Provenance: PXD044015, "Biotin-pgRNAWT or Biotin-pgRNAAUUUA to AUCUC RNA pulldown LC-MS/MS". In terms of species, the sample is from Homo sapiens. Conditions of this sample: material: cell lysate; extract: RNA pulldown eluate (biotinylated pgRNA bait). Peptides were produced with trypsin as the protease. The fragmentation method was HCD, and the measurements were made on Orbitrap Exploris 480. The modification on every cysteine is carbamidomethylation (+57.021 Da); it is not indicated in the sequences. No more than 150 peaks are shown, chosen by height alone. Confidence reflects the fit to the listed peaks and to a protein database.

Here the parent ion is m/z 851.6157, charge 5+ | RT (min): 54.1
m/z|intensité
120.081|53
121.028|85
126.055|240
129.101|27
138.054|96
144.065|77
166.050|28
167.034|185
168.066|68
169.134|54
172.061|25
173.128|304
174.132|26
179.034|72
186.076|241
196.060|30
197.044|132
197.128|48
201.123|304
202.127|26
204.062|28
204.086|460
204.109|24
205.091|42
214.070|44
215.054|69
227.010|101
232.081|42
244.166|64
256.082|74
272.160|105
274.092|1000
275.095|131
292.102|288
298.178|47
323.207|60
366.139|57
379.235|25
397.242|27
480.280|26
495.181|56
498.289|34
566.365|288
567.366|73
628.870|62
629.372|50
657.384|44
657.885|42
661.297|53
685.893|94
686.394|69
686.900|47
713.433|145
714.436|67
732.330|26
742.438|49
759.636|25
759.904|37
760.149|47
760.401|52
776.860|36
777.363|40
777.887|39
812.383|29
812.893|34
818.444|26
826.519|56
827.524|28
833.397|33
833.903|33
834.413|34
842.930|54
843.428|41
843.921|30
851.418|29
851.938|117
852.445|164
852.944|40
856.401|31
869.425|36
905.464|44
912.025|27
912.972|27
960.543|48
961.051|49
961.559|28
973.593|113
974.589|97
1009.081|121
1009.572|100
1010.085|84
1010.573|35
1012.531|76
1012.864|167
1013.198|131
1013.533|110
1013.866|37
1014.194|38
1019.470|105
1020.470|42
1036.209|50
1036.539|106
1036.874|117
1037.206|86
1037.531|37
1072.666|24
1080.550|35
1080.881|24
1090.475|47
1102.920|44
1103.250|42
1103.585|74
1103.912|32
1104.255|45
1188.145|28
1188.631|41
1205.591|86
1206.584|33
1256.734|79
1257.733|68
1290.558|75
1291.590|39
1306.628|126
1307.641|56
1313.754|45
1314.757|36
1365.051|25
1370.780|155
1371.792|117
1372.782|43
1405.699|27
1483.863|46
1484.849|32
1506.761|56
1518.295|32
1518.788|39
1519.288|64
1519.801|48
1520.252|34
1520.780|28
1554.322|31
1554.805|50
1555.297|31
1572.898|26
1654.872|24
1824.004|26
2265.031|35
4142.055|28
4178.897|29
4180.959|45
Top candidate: TVAPSTCSKPTCPPPELLGGPSVFIFPPKPK + O-linked sugar of composition HexNAc1Hex1NeuAc2 (+947.323 Da) (site open) (90%)
Matched peaks:
ox NeuAc-H2O 274.092
ox HexNAc 204.086
a2+ 173.128
b2+ 201.123
y5+ 566.365
ox NeuAc 292.102
ox HexNAc-H2O 186.076
y28+++ isotope 1012.864
y13+ 1370.780
y6+ 713.433
ox NeuAc-H2O isotope 275.095
y28+++ 2nd isotope 1013.198
y19++ 1009.081
y29+++ 2nd isotope 1036.874
y13+ isotope 1371.792
y8+ 973.593
y28+++ 3rd isotope 1013.533
y29+++ isotope 1036.539
b3+ 272.160
y8+ isotope 974.589
ox HexNAc fragment 138.054
y13++ 685.893
y29+++ 3rd isotope 1037.206
y11+ 1256.734
ox HexNAc fragment 144.065
y28+++ 1012.531
Y0+++ 2nd isotope 1103.585
y5+ isotope 567.366
y13++ isotope 686.394
y11+ isotope 1257.733
ox HexNAc-2H2O 168.066
y6+ isotope 714.436
y28++ 2nd isotope 1519.288
y2+ 244.166
y11++ 628.870
internal-PPK 323.207
ox HexHexNAc 366.139
y7+ 826.519
internal-PSTCSK 661.297
immonium F 120.081
y29+++ 1036.209
y11++ isotope 629.372
y18++ isotope 961.051
y14++ 742.438
y28++ 3rd isotope 1519.801
y18++ 960.543
y13++ 2nd isotope 686.900
y14+ 1483.863
y12+ 1313.754
y12++ 657.384
Y0+++ 1102.920
Y0+++ isotope 1103.250
ox HexNAc isotope 205.091
y12++ isotope 657.885
y28++ isotope 1518.788
y12+ isotope 1314.757
Y0+++ 3rd isotope 1103.912
y28++ 1518.295
y22++ 1188.145
y18++ 2nd isotope 961.559
y7+ isotope 827.524
y1-H2O+ 129.101
y17++ 912.025
b2+ isotope 202.127
a2+ isotope 174.132
y9+ 1072.666